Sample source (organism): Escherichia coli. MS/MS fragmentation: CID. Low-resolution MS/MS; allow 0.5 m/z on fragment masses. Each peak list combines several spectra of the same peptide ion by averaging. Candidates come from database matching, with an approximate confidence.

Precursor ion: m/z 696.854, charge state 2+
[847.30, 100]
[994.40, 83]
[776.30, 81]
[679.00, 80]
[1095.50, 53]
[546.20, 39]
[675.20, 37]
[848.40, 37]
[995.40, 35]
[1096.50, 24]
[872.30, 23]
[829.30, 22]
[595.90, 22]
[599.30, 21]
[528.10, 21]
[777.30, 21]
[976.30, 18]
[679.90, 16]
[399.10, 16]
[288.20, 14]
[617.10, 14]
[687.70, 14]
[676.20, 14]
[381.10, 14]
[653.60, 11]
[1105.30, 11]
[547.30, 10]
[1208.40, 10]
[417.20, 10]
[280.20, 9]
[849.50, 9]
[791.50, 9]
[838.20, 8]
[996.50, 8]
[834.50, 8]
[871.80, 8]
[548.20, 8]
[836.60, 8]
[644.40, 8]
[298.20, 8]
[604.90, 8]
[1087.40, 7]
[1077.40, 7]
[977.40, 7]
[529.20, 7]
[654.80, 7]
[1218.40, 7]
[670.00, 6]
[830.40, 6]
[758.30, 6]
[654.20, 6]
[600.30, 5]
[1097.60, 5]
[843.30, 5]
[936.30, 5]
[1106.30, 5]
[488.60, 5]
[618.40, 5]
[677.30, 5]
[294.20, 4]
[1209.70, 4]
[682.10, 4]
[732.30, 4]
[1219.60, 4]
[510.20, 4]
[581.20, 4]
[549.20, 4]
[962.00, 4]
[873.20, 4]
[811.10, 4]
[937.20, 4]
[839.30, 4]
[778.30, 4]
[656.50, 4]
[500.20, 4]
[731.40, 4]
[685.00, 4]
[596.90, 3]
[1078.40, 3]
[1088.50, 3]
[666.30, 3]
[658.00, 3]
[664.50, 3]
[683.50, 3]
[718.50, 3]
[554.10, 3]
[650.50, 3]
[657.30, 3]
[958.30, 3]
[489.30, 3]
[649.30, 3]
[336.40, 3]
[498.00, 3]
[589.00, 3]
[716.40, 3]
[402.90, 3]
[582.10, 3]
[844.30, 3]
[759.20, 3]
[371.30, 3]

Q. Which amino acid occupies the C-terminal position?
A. Residue: arginine (R).

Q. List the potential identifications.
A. SPLTFATEEEIR, 0.99

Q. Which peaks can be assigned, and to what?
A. 280.20 = b3-H2O+, 288.20 = y2+, 298.20 = b3+, 381.10 = b4-H2O+, 399.10 = b4+, 417.20 = y3+, 528.10 = b5-H2O+ or y4-H2O+, 546.20 = y4+ or b5+, 595.90 = y10-H2O++, 599.30 = b6-H2O+, 600.30 = b6-H2O+ M+1, 617.10 = b6+, 675.20 = y5+, 676.20 = y5+ M+1, 687.70 = precursor-H2O++, 758.30 = y6-H2O+, 776.30 = y6+, 777.30 = y6+ M+1, 829.30 = b8-H2O+ or y7-H2O+, 847.30 = y7+, 848.40 = y7+ M+1, 958.30 = b9-H2O+, 976.30 = b9+, 994.40 = y8+, 995.40 = y8+ M+1, 1087.40 = b10-H2O+, 1088.50 = b10-H2O+ M+1, 1095.50 = y9+, 1096.50 = y9+ M+1, 1105.30 = b10+, 1106.30 = b10+ M+1, 1208.40 = y10+, 1218.40 = b11+, 1219.60 = b11+ M+1

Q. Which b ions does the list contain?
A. b3, b4, b6, b9, b10 and b11.